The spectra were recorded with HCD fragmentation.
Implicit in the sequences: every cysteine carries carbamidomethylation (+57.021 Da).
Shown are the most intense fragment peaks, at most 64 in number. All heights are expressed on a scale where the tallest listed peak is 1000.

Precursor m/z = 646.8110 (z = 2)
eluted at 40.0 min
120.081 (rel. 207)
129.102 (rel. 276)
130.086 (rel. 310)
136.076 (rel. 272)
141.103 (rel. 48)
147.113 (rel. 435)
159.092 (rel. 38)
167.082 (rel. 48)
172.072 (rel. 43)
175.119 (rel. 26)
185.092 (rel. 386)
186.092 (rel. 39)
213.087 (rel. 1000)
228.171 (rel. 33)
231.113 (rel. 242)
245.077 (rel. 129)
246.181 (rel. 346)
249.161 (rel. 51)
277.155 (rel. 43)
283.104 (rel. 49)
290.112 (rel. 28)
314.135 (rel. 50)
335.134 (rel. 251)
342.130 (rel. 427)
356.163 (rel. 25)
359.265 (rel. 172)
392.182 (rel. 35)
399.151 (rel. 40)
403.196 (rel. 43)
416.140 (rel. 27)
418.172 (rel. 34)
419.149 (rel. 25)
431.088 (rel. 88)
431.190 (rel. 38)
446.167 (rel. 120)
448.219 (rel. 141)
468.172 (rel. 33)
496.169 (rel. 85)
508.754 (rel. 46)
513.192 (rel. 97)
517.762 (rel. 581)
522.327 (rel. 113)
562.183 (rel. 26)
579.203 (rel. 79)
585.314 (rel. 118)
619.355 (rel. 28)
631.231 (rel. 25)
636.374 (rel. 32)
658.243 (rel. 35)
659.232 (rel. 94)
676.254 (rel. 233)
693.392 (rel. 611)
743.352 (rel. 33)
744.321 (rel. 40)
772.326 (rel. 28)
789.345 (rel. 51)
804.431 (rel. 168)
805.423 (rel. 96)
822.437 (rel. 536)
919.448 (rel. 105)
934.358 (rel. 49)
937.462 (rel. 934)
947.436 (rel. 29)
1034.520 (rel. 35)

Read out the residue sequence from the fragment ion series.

The precursor appears at m/z 646.8110 with charge 2+; its neutral mass is 1291.607 Da.

Series: y; read from: C-terminus; start: water plus a proton (19.018):
y1 147.113: +128.095 = K
y2 246.181: +99.068 = V
y3 359.265: +113.084 = L/I
y4 522.327: +163.062 = Y
y5 636.374: +114.047 = N
y6 693.392: +57.018 = G
y7 822.437: +129.045 = E
y8 937.462: +115.025 = D
y9 1034.520: +97.058 = P
The last y ion falls 258.09 short of MH+, which corresponds to maybe E + E

b ladder (N-terminus first), start = proton (1.007):
b 356.163: +355.156 = residues left unassigned
b 934.358: +578.195 = residues left unassigned
Remaining mass between the last b ion and MH+ - H2O: 340.25 = residues left unassigned

That gives {258.09}PDEGNYLVK; these steps do not settle the rest. L stands for leucine or isoleucine, which have the same mass.

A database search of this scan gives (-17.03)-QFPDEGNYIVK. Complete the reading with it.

258.09 Da is (-17.03)-QF, whose residues add up to 258.100.
Its calculated mass is 1291.608 Da, and the precursor gives 1291.607.

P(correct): 99%
Marked peaks: 120.08 (Imm-F), 129.10 (y1-H2O), 130.09 (y1-NH3), 136.08 (Imm-Y), 147.11 (y1), 172.07 (int(GN)), 185.09 (int(PD-CO)), 213.09 (int(PD)), 228.17 (y2-H2O), 231.11 (a2), 245.08 (int(DE)), 246.18 (y2), 249.16 (int(YI-CO)), 277.16 (int(YI)), 335.13 (int(GNY)), 342.13 (int(PDE)), 356.16 (b3), 359.27 (y3), 399.15 (int(PDEG)), 416.14 (int(DEGN)), 448.22 (int(GNYI)), 508.75 (y9-H2O(2+)), 513.19 (int(PDEGN)), 517.76 (y9(2+)), 522.33 (y4), 636.37 (y5), 676.25 (int(PDEGNY)), 693.39 (y6), 804.43 (y7-H2O), 822.44 (y7), 919.45 (y8-H2O), 934.36 (b8), 937.46 (y8), 1034.52 (y9)